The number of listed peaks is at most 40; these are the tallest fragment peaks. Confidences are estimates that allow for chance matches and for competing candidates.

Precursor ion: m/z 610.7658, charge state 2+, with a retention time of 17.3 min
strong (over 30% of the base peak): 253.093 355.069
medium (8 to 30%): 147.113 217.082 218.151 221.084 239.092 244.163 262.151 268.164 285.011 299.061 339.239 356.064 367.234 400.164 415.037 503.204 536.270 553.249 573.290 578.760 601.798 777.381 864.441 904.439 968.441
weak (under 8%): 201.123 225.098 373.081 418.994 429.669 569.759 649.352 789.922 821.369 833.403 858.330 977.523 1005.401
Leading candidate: DHFM[Oxidation]TPEEAK
Est. probability: 99%
PTMs: oxidation on M4
Molecular formula: C52H77N13O19S
Calculated monoisotopic mass: 1219.5179 Da
Precursor mass error: -0.7 ppm
Share of listed intensity explained: 25%
Bond coverage: 6 of 9
Precursor neutral mass: 1219.517 Da
Order not fixed by the main ion series: M4-T5, P6-E8
Ion assignments: 253.093 b2, 904.439 y8-CH4SO, 968.441 y8, 573.290 y5, 400.164 b3, 553.249 y9^2+, 218.151 y2, 147.113 y1, 225.098 a2, 821.369 y7, 201.123 y2-NH3
Probable second peptide in the scan: QDISQISSNTK [z=2] - 536.270 y5, 649.352 y6, 864.441 y8, 977.523 y9

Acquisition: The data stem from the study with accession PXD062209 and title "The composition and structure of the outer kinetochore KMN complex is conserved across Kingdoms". Sample organism: Arabidopsis thaliana. Sample details: material: cell suspension culture; extract: GSrhino affinity purification, on-bead digest. For digestion, trypsin was used. MS/MS acquired on Q Exactive.